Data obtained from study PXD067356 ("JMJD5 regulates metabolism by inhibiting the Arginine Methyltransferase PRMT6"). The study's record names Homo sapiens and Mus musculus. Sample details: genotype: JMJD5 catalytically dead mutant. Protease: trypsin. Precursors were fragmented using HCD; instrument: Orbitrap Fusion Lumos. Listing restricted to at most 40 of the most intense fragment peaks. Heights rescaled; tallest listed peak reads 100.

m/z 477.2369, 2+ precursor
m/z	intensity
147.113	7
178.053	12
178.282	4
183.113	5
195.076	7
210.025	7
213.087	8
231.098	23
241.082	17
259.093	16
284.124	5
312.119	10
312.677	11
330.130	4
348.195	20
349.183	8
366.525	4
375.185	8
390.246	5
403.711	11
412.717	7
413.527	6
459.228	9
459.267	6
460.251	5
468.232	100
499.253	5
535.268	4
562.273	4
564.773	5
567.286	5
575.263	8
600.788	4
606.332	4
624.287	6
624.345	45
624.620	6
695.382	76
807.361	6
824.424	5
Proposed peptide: EEAFSRSK
Match probability: 0.98
Elemental formula: C40H64N12O15; Theoretical neutral mass: 952.4614 Da; Mass error: -2.3 ppm; Matched intensity: 74%; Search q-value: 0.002; Specificity: one end was not made by the enzyme
Ions assigned: parent-H2O++ (468.232); y6 (695.382); y5 (624.345); a2 (231.098); y6++ (348.195); b2-H2O (241.082); b2 (259.093); y5++ (312.677); y7-H2O++ (403.711); b3-H2O (312.119); y1 (147.113); y7++ (412.717); y4-H2O (459.267); b7 (807.361); y3 (390.246); y7 (824.424); y4-NH3 (460.251); y5-H2O (606.332); b3 (330.130)